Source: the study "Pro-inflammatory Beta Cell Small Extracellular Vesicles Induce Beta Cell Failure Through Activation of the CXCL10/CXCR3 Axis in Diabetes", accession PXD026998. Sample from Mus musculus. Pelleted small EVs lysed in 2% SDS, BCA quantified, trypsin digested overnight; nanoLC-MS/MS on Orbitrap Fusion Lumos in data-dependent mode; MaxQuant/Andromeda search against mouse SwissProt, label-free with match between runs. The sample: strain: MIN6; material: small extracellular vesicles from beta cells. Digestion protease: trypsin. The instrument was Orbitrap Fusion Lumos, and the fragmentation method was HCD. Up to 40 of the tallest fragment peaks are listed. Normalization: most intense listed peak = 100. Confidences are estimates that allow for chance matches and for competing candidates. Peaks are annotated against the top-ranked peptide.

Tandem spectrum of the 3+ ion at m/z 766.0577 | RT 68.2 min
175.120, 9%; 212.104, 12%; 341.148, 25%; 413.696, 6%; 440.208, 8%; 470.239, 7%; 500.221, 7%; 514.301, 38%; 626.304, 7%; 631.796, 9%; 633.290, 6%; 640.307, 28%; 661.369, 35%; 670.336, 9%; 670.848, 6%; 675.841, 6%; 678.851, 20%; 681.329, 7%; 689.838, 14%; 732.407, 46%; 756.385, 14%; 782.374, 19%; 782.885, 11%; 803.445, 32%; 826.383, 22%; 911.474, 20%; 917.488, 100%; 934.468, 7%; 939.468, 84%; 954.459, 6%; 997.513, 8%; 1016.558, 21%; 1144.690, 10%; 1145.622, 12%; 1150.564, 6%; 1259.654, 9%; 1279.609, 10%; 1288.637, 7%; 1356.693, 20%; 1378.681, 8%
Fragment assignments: 175.12: y1+, 514.30: y4+, 661.37: y5+, 732.41: y6+, 803.45: y7+, 917.49: y8+, 1016.56: y9+, 1259.65: y11+, 1356.69: y12+, 678.85: y12++, 500.22: b5+, 826.38: b8+, 413.70: b8++, 939.47: b9+, 470.24: b9++, 1150.56: b11+, 1279.61: b12+, 640.31: b12++, 1378.68: b13+, 689.84: b13++, 670.34: y12-NH3++, 631.80: b12-NH3++, 681.33: b13-NH3++, 911.47: a9+, 212.10: internal PN, 341.15: internal PNE
Shortlist: {"GNDGRPTQLPNEVNAAFPLER via the M+1 peak": "90%"}
Modifications: none
Intensity explained: 83%